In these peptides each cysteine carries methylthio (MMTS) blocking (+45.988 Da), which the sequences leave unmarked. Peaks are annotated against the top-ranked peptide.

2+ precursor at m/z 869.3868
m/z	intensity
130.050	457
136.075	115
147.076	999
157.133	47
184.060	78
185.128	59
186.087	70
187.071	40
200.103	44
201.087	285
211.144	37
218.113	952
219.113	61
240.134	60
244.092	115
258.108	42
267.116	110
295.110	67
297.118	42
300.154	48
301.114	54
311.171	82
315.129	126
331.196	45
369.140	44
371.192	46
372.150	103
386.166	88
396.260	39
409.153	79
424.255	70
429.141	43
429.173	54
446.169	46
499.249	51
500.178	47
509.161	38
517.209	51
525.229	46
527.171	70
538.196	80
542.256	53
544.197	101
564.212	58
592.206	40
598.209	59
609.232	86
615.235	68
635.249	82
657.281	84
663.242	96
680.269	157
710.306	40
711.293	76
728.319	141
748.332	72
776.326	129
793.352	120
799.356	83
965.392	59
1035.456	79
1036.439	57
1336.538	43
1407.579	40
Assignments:
147.076	y1
218.113	y2
331.196	y3
295.110	b2
409.153	b3
538.196	b4
609.232	b5
680.269	b6
793.352	b7
965.392	b9
1036.439	b10
1336.538	b13
1407.579	b14
130.050	y1-NH3
200.103	y2-H2O
201.087	y2-NH3
499.249	y5-H2O
592.206	b5-NH3
663.242	b6-NH3
776.326	b7-NH3
267.116	a2
157.133	AL-CO internal
185.128	AL internal
186.087	AN internal
187.071	DA internal
244.092	NE internal
258.108	ADA internal
297.118	NEA-H2O internal
300.154	DAI internal
301.114	DAN internal
315.129	NEA internal
371.192	ADAI internal
372.150	DANA internal
386.166	NEAA internal
446.169	MNEA internal
136.075	Imm-Y
Putative peptide: YMNEAALGDANADAIAQ - 99%
Elemental formula: C72H112N20O28S | Share of listed intensity explained: 74% | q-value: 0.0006 | Observed mass: 1736.759 Da | Cleavage: one end was not made by the enzyme

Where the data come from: Organism: Marchantia polymorpha. The digestion used trypsin. The measurements used Orbitrap Exploris 480 as the mass spectrometer and HCD for fragmentation.